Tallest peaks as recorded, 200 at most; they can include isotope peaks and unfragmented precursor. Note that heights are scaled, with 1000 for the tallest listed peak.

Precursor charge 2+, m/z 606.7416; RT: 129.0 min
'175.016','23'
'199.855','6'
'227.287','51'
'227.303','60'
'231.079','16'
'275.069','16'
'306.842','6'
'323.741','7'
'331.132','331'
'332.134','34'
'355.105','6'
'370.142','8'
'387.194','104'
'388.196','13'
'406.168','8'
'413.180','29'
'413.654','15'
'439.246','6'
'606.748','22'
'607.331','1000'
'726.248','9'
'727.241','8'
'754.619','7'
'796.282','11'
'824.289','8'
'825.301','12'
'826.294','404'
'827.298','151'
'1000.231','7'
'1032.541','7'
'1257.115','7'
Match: unidentified
Neutral mass: 1211.469 Da

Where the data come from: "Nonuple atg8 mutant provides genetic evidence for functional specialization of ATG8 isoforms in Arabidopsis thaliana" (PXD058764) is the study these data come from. Origin (species): Arabidopsis thaliana. Recorded for this sample: strain: Col-0; material: seedlings, 7-day-old; extract: streptavidin pull-down of biotinylated proteins, on-bead trypsin digest. Digestion protease: trypsin. MS instrument: Orbitrap Exploris 480 | fragmentation: HCD.